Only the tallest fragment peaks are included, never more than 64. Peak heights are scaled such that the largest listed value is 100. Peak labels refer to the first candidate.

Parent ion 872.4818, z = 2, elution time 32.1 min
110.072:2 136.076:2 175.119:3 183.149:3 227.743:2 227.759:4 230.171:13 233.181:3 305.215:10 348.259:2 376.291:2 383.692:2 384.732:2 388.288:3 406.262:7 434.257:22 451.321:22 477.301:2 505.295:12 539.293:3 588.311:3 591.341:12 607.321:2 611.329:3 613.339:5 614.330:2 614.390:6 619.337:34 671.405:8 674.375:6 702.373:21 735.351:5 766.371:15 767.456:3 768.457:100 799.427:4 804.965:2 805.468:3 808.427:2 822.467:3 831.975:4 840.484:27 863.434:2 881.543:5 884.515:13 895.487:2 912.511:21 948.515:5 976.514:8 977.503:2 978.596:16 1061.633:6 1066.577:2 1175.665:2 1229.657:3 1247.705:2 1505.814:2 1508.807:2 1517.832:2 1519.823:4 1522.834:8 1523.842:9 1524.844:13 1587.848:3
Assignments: y1 451.32; y2 614.39; y3 671.41; y4 768.46; y5 881.54; y6 978.60; b1 434.26; b2 505.30; b3 619.34; b4 766.37; b5 863.43; b6 976.51; y7-CH4SO 1061.63; b4-CH4SO 702.37; b5-CH4SO 799.43; b6-CH4SO 912.51; b9-CH4SO 1229.66; a1 406.26; a2 477.30; a3 591.34; a6 948.52; p-CH4SO++ 840.48; imm(Y) 136.08; whole tag 305.22
Possible sequences:
* [TMTpro]-EANM[Oxidation]PLPGYK[TMTpro], confident, 99%
Mods: a TMTpro tag on the N-terminus, oxidation on M4 and a TMTpro tag on K10; Elemental formula: C66[13C]14H128N14[15N]4O22S; Residues the ladder does not order: none

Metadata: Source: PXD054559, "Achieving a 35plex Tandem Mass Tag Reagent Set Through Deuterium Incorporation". Organism of origin: Homo sapiens. Sample conditions: material: cells. Digestion of the proteins employed trypsin. MS2 fragmentation method: HCD.